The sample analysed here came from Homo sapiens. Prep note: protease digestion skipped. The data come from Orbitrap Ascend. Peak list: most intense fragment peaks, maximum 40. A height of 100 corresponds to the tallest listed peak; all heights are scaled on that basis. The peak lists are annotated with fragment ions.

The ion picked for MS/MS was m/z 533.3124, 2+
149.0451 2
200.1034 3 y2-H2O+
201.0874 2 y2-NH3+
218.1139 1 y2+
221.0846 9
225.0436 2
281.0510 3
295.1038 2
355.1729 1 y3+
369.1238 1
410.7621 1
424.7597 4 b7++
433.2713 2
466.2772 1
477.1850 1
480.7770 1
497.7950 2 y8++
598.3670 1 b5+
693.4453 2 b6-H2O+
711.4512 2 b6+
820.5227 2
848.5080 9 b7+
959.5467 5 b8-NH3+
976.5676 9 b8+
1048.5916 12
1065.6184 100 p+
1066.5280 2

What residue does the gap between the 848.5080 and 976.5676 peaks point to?
Here the gap is 128.0596, a match for glutamine (Q) with its residue mass of 128.0586.

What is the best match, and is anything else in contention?
ALREKLHQA - secure

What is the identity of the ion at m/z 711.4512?
The annotation at m/z 711.4512 is b6+, which stands for the first 6 residues (ALREKL), charge 1+.